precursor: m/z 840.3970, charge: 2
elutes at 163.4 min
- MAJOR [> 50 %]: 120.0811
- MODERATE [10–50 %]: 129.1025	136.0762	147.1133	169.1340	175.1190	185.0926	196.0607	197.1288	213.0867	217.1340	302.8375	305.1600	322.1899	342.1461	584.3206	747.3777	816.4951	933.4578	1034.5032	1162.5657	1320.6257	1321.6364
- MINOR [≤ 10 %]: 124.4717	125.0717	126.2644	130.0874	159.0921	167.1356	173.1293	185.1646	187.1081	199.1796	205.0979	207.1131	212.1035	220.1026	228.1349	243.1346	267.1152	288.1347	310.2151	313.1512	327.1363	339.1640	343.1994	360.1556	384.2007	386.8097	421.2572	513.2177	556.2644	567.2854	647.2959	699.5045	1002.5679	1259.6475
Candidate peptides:
1. DPFGTQTWYYVFR | 0.99
Precursor error: +0.9 ppm
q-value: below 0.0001
Source protein: Outer membrane protein assembly factor BamE (smpA, B4F062)
Protein's organism: Proteus mirabilis
Observed mass: 1678.779 Da
Residues the ladder does not order: D1-P2, G4-T5
Annotated peaks: y1+ = 175.1190 | y2+ = 322.1899 | y3+ = 421.2572 | y4+ = 584.3206 | y5+ = 747.3777 | y6+ = 933.4578 | y7+ = 1034.5032 | y8+ = 1162.5657 | y10+ = 1320.6257 | b2+ = 213.0867 | b3+ = 360.1556 | y2-NH3+ = 305.1600 | y4-NH3+ = 567.2854 | b3-H2O+ = 342.1461 | a2+ = 185.0926 | int FG = 205.0979 | int TW = 288.1347 | int YY = 327.1363 | Imm-F = 120.0811 | Imm-Y = 136.0762 | Imm-W = 159.0921 | y10+ M+1 = 1321.6364

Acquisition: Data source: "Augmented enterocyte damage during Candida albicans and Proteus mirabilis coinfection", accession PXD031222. Organisms in this study: Candida albicans and Proteus mirabilis HI4320. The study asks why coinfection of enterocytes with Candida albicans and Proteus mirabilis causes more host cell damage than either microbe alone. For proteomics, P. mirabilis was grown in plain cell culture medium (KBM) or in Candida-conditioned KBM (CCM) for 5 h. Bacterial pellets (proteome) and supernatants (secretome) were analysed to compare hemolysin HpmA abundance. Experimental condition: strain: HI4320; medium: KBM cell culture medium; treatment: none (unconditioned medium); time: 5 h. The peptides come from proteins digested with trypsin. MS instrument: Q Exactive HF.